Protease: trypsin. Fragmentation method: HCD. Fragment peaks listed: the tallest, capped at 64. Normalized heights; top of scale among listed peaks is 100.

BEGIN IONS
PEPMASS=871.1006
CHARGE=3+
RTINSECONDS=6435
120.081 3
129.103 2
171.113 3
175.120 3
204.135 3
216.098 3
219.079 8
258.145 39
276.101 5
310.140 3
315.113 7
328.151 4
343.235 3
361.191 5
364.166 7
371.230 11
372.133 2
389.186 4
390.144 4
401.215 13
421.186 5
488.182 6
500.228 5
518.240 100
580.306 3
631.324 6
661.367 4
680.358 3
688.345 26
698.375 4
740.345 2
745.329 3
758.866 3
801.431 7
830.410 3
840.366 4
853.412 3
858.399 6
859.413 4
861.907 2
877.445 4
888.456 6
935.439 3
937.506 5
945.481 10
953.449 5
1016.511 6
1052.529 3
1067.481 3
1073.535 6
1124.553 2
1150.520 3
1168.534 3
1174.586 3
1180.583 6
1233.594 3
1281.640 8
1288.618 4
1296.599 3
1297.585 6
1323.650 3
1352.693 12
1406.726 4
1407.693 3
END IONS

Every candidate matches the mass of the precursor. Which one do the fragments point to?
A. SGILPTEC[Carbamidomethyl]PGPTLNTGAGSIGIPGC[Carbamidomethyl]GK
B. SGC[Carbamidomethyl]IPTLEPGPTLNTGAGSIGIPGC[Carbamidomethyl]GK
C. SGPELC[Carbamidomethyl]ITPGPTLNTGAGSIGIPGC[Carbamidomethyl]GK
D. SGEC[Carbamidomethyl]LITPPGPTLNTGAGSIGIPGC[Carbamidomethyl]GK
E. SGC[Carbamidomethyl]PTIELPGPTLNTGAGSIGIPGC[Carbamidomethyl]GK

A - SGILPTEC[Carbamidomethyl]PGPTLNTGAGSIGIPGC[Carbamidomethyl]GK. b and y ions that find a matching peak: 20 for A, 17 for B, 17 for C, 17 for D and 18 for E.

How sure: 99%
Fragment ions:
y1-H2O 129.103
internal GI 171.113
y2 204.135
internal NT 216.098
b3 258.145
internal PTE-H2O 310.140
internal C[Carbamidomethyl]PG 315.113
internal PTE 328.151
a4 343.235
y3 364.166
b4 371.230
internal PGC[Carbamidomethyl]G 372.133
y8++ 401.215
y4 421.186
internal PTEC[Carbamidomethyl] 488.182
y5 518.240
internal PGPTLN 580.306
y6 631.324
b7-H2O 680.358
y7 688.345
b7 698.375
y8 801.431
a8 830.410
b8 858.399
y19++ 877.445
y9 888.456
y10 945.481
y11 1016.511
y12 1073.535
y13 1174.586
y14 1288.618
b13 1323.650